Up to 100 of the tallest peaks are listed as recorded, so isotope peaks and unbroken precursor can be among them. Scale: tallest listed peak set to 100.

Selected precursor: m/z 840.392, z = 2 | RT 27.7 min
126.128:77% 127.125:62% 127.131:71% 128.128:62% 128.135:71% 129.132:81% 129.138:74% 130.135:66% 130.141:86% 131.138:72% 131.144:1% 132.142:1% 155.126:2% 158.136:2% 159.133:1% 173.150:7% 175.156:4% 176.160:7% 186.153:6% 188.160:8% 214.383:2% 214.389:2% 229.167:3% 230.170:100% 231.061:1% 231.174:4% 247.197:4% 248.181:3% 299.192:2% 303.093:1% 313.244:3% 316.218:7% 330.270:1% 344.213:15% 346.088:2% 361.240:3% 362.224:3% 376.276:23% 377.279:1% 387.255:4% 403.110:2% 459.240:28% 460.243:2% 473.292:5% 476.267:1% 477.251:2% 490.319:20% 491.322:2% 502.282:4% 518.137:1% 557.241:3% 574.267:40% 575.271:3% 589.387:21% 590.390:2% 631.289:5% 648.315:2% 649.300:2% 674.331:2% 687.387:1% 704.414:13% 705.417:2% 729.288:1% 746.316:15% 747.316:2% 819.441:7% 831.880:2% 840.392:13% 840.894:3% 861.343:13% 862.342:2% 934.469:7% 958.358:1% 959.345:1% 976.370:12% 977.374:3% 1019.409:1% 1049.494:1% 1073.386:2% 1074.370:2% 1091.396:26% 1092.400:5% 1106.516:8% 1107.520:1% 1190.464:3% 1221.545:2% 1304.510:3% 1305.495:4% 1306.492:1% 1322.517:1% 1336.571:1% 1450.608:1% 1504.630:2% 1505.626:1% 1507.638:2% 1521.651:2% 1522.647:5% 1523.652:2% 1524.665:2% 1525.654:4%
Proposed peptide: [TMT6plex]-NDDGDDDDVNK[TMT6plex]
Probability: 99%
Alternatives: n/a
Modifications: a TMT 6/10/11-plex tag on the N-terminus and a TMT 6/10/11-plex tag on K11; Calculated monoisotopic mass: 1678.7688 Da; Intensity explained: 91%; From protein: phenylalanine--tRNA ligase (PF3D7_0109800, Q8I246); Protein's organism: Plasmodium falciparum; Stretches of unproven order: none
Peak annotations:
  376.276 y1
  490.319 y2
  589.387 y3
  704.414 y4
  819.441 y5
  934.469 y6
  1049.494 y7
  1106.516 y8
  1221.545 y9
  1336.571 y10
  344.213 b1
  459.240 b2
  574.267 b3
  631.289 b4
  746.316 b5
  861.343 b6
  976.370 b7
  1091.396 b8
  1190.464 b9
  1304.510 b10
  473.292 y2-17
  687.387 y4-17
  557.241 b3-17
  729.288 b5-17
  958.358 b7-18
  959.345 b7-17
  1073.386 b8-18
  1074.370 b8-17
  316.218 a1
  831.880 prec-17(2+)
  840.392 prec(2+)
  231.061 int DD
  346.088 int DDD
  403.110 int DDGD
  230.170 whole tag
  126.128 tag reporter
  127.125 tag reporter
  127.131 tag reporter
  128.128 tag reporter
  128.135 tag reporter
  129.132 tag reporter
  129.138 tag reporter
  130.135 tag reporter
  130.141 tag reporter
  131.138 tag reporter
  131.144 tag reporter
  132.142 tag reporter 13C
  231.174 whole tag 13C
  377.279 y1 13C
  460.243 b2 13C
  491.322 y2 13C
  575.271 b3 13C
  590.390 y3 13C
  705.417 y4 13C
  747.316 b5 13C
  840.894 prec(2+) 13C
  862.342 b6 13C
  977.374 b7 13C
  1092.400 b8 13C
  1107.520 y8 13C

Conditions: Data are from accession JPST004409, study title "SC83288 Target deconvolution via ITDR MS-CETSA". Origin (species): Plasmodium falciparum. Recorded for this sample: run type: fraction series; material: live cells; treatment: SC83288 dose series and vehicle (DMSO); thermal challenge temperature: 37 °C; TMT channels: 10-point SC83288 concentration range and DMSO; fraction: 8. The protein sample was treated with trypsin for digestion. Instrument: Q Exactive; fragmentation: HCD.